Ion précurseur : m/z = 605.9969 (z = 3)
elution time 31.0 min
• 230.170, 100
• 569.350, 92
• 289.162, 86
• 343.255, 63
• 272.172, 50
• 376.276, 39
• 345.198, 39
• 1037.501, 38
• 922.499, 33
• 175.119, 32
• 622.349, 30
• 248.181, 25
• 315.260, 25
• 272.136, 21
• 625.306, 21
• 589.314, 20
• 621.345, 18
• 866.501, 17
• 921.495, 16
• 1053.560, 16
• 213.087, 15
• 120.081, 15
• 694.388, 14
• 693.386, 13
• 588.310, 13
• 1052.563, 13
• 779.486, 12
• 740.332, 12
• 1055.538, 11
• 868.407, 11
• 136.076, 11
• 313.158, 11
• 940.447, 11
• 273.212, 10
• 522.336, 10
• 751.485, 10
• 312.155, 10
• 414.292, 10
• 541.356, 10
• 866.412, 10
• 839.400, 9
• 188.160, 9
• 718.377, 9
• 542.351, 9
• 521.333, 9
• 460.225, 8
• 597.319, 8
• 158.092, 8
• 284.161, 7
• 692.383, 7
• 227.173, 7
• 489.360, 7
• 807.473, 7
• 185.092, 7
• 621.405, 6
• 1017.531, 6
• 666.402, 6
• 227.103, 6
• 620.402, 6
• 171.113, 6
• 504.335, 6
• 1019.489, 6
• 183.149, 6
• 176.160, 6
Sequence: (tmt)-IPEPIPTVDSHEPR
Chance of being right: 0.99
Mods: a TMT 6/10/11-plex tag on the N-terminus; Precursor mass error: -2.2 ppm; Explained intensity: 43%; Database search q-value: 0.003; Precursor neutral mass: 1814.969 Da; Residues the ladder does not order: P2-E3, S10-E12
Fragment matches: 158.092 -> y1-NH3; 175.119 -> y1; 230.170 -> whole tag; 272.172 -> y2; 313.158 -> y5++; 315.260 -> a1; 343.255 -> b1; 541.356 -> a3; 569.350 -> b3; 625.306 -> y5; 666.402 -> b4; 740.332 -> y6; 779.486 -> b5; 839.400 -> y7; 940.447 -> y8; 1019.489 -> y9-H2O; 1037.501 -> y9

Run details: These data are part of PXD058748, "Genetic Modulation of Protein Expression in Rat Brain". The sample was taken from Rattus norvegicus. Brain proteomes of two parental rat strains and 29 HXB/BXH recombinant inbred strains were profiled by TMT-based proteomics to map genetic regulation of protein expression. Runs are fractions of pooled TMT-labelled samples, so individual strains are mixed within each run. Recorded for this sample: material: whole brain. Digestion was done with trypsin. Spectra from Orbitrap Fusion, fragmentation method HCD.